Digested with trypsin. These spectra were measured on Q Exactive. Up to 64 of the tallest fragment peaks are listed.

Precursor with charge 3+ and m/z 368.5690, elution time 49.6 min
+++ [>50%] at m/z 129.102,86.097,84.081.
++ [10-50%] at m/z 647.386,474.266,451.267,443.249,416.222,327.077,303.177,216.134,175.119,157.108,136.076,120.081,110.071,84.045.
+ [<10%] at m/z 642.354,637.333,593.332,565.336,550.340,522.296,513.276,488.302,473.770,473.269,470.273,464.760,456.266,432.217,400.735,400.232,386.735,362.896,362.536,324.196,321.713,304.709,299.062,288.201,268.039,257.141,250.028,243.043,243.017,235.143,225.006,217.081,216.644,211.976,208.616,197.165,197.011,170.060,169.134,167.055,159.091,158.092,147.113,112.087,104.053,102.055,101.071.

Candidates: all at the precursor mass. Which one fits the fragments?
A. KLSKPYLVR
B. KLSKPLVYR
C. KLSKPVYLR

C. In terms of matched b and y ions, the counts are 5 for A, 5 for B and 7 for C.

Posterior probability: 99%
Labelled peaks:
* 84.081 = K-17 immonium
* 86.097 = L/I immonium
* 112.087 = R-17 immonium
* 136.076 = Y immonium
* 157.108 = y1-18
* 158.092 = y1-17
* 175.119 = y1
* 288.201 = y2
* 324.196 = y5^2
* 362.896 = precursor-17^3
* 400.232 = b7-17^2
* 451.267 = y3
* 488.302 = y8^2
* 550.340 = y4
* 647.386 = y5